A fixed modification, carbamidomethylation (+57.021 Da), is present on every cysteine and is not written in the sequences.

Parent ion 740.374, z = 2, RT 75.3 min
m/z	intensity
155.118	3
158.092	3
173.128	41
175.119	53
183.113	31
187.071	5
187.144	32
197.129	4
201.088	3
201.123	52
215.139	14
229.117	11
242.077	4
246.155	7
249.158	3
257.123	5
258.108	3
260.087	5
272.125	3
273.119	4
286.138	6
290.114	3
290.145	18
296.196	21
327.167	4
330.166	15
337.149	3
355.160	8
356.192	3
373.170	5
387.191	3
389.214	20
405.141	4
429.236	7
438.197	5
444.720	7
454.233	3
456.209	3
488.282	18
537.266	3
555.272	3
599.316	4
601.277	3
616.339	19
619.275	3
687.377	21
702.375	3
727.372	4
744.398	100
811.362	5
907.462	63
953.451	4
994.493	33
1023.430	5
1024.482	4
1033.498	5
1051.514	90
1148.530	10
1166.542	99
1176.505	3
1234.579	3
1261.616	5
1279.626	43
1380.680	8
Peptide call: VTLDGSYGAQVVDR
Reliability: near certain
Monoisotopic mass: 1478.7365 Da
Share of listed intensity explained: 90%
Cleavages seen: 13 of 13
Protein's organism: Ruegeria pomeroyi
Residues whose order the peaks leave open: none
Fragment matches: 158.09 -> y1-17; 173.13 -> a2; 175.12 -> y1; 183.11 -> b2-18; 187.14 -> int(TL-28); 197.13 -> int(TL-18); 201.12 -> b2; 215.14 -> int(TL); 229.12 -> int(LD); 242.08 -> int(DGS-18); 257.12 -> int(GAQ); 260.09 -> int(DGS); 273.12 -> y2-17; 286.14 -> int(LDG); 290.15 -> y2; 296.20 -> b3-18; 330.17 -> int(TLD); 356.19 -> int(GAQV); 373.17 -> int(LDGS); 389.21 -> y3; 429.24 -> b4; 454.23 -> y8^2+; 488.28 -> y4; 555.27 -> b6-18; 599.32 -> y5-17; 616.34 -> y5; 687.38 -> y6; 727.37 -> y7-17; 744.40 -> y7; 907.46 -> y8; 994.49 -> y9; 1033.50 -> y10-18; 1051.51 -> y10; 1148.53 -> y11-18; 1166.54 -> y11; 1261.62 -> y12-18; 1279.63 -> y12; 1380.68 -> y13

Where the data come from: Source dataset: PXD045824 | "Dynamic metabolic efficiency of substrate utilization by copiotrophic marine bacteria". Organisms in this study: Alteromonas macleodii and Ruegeria pomeroyi DSS-3. The sample: strain: DSS-3; material: cells; medium: acetate. The digest was prepared with trypsin. Recorded on Orbitrap Fusion.